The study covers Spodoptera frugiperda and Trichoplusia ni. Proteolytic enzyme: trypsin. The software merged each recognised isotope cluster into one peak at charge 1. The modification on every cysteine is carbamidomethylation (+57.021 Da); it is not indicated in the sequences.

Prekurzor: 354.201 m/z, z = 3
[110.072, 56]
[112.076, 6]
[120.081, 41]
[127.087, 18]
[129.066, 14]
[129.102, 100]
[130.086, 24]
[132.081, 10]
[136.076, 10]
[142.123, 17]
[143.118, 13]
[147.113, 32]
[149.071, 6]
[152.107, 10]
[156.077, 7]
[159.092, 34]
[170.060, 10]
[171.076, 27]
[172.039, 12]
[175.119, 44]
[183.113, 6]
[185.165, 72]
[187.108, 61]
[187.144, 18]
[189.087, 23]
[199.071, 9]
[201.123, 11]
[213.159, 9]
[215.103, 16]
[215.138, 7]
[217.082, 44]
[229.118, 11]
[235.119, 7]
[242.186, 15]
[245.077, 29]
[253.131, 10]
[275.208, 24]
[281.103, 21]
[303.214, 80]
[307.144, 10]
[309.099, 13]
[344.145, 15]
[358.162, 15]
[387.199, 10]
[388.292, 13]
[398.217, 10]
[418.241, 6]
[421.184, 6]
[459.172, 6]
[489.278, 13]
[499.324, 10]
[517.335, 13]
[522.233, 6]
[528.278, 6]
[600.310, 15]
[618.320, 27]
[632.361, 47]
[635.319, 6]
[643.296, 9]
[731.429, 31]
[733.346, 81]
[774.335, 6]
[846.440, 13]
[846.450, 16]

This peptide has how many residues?
9 residues.

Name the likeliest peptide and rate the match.
1. LTDVDELKK (confidence 99%)

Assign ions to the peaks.
* 147.113 = y(1)+
* 275.208 = y(2)+
* 388.292 = y(3)+
* 517.335 = y(4)+
* 632.361 = y(5)+
* 731.429 = y(6)+
* 846.450 = y(7)+
* 215.138 = b(2)+
* 129.102 = y(1)-H2O+
* 130.086 = y(1)-NH3+
* 499.324 = y(4)-H2O+
* 187.144 = a(2)+